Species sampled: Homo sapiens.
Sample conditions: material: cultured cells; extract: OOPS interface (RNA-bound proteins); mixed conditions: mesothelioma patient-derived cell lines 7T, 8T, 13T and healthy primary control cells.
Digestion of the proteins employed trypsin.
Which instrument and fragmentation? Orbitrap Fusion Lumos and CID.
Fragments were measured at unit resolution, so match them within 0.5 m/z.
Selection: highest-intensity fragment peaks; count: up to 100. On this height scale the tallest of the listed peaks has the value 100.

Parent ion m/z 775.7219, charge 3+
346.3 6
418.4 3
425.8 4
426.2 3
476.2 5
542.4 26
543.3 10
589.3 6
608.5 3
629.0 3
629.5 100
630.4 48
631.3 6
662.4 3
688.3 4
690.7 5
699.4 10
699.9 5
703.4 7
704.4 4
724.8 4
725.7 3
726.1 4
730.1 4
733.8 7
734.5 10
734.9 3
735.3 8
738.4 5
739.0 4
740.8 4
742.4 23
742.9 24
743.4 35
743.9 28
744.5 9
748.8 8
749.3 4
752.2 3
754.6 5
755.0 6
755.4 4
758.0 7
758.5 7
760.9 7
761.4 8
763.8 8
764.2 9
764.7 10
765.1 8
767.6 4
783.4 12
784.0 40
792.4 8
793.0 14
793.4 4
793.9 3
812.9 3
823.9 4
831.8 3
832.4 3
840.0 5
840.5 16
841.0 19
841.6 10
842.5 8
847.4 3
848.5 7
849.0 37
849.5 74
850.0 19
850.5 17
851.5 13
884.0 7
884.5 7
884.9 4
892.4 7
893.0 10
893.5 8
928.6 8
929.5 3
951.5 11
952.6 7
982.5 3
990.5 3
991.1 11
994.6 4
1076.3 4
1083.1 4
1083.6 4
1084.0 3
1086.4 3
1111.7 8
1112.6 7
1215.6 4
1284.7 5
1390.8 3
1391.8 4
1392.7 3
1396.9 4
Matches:
1) (tmtpro)-GNLNFTC(cam)DGNSVISPVGNR	secure, 99%
Modified residues: a TMTpro tag on the N-terminus and carbamidomethylation on C7; Chemical formula: C91[13C]7H158N28[15N]2O33S; Calculated monoisotopic mass: 2324.1504 Da; Mass error: -2.8 ppm; Cleavages seen: 12 of 18; Protein: Periodic tryptophan protein 2 homolog (PWP2, Q15269); Protein positions: 18-36; Species: Homo sapiens; Precursor neutral mass: 2324.144 Da; Stretches of unproven order: G1-N2, D8-N10, P15-V16, G17-R19
Fragment assignments: y3 = 346.3, b2 = 476.2, y5 = 542.4, y5 13C = 543.3, b3 = 589.3, y6 = 629.5, y6 13C = 630.4, b10(2+) = 699.4, b4 = 703.4, b4 13C = 704.4, y14(2+) = 738.4, y7 = 742.4, b11(2+) = 742.9, b12-H2O(2+) = 783.4, b13(2+) = 849.0, y9 = 928.6, y9 13C = 929.5, b6 = 951.5, b6 13C = 952.6, b7 = 1111.7, b7 13C = 1112.6